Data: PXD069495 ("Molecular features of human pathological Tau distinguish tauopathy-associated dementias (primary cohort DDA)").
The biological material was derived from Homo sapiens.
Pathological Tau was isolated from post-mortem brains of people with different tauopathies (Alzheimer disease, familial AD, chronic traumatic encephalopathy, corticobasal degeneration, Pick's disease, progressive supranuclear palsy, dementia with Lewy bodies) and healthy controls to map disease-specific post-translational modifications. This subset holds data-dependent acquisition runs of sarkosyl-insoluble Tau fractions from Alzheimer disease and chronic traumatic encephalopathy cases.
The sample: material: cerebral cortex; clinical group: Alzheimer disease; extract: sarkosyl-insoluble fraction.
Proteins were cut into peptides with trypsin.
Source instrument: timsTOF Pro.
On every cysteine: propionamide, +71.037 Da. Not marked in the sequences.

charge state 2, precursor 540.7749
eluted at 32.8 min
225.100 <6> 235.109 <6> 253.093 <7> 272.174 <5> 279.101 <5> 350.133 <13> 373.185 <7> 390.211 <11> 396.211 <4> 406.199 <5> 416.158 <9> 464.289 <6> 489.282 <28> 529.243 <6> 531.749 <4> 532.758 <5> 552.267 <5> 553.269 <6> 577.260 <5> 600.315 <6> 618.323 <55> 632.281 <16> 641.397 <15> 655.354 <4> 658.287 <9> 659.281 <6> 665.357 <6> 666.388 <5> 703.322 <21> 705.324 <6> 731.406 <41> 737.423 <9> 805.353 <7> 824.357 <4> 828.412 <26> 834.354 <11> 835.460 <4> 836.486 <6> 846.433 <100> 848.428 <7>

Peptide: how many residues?
Number of residues: 9.

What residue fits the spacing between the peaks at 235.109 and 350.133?
Gap: 115.024 | Match: aspartate (D) | Residue mass: 115.027

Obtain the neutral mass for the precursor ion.
Neutral mass = 2 × (m/z − 1.00728) = 1079.535 Da.

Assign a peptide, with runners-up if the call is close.
AYDIEVNTR
Est. probability: 0.99
Other possibilities: none found

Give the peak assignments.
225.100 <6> [?] 235.109 <6> [b(2)] 253.093 <7> [?] 272.174 <5> [?] 279.101 <5> [YD internal] 350.133 <13> [b(3)] 373.185 <7> [y(3)-NH3] 390.211 <11> [y(3)] 396.211 <4> [?] 406.199 <5> [?] 416.158 <9> [?] 464.289 <6> [?] 489.282 <28> [y(4)] 529.243 <6> [?] 531.749 <4> [?] 532.758 <5> [?] 552.267 <5> [?] 553.269 <6> [?] 577.260 <5> [?] 600.315 <6> [y(5)-H2O] 618.323 <55> [y(5)] 632.281 <16> [?] 641.397 <15> [?] 655.354 <4> [?] 658.287 <9> [?] 659.281 <6> [?] 665.357 <6> [?] 666.388 <5> [?] 703.322 <21> [?] 705.324 <6> [?] 731.406 <41> [y(6)] 737.423 <9> [?] 805.353 <7> [?] 824.357 <4> [?] 828.412 <26> [?] 834.354 <11> [?] 835.460 <4> [?] 836.486 <6> [?] 846.433 <100> [y(7)] 848.428 <7> [?]